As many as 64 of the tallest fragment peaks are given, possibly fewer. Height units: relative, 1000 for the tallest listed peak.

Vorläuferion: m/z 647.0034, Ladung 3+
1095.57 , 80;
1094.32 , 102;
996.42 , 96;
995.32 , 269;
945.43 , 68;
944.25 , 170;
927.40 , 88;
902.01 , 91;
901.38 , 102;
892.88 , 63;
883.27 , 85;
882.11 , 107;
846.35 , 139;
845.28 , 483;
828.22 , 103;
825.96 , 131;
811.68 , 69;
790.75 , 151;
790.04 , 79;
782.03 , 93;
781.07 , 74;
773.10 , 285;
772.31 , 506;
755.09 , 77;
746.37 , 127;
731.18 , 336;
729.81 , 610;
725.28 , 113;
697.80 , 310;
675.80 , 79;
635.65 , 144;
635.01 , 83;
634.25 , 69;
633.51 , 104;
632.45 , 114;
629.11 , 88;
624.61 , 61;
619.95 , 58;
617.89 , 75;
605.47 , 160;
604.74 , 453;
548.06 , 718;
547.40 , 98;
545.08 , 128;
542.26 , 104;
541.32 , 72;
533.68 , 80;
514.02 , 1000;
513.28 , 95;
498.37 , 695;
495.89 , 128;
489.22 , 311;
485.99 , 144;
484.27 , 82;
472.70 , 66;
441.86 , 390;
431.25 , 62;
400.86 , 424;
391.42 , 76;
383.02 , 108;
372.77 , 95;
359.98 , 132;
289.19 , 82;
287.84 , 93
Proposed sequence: HYRPQVTIVNGENAAGGR
Conf.: very high, 99%
Mods: none | Monoisotopic mass: 1937.9820 Da | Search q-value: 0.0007 | Protein match: Metallophosphoesterase (C8U37_10740, A0A2T5ILI5)
Assignments: 359.98 is y4+ | 431.25 is y5+ | 545.08 is y6+ | 731.18 is y8+ | 845.28 is y9+ | 944.25 is y10+ | 472.70 is y10++ | 629.11 is y13++ | 901.38 is y17++ | 441.86 is b7++ | 995.32 is b8+ | 498.37 is b8++ | 1094.32 is b9+ | 548.06 is b9++ | 604.74 is b10++ | 697.80 is b12++ | 790.75 is b14++ | 825.96 is b15++ | 828.22 is y9-NH3+ | 846.35 is y9+ isotope | 945.43 is y10+ isotope | 996.42 is b8+ isotope

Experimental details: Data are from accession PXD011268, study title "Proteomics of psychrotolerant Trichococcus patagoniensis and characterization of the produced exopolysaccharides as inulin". The sample was taken from Trichococcus patagoniensis. Proteins were cut into peptides with trypsin. How were the spectra acquired? On LTQ Orbitrap, using CID. The fragment scans are low resolution (about ±0.5 m/z).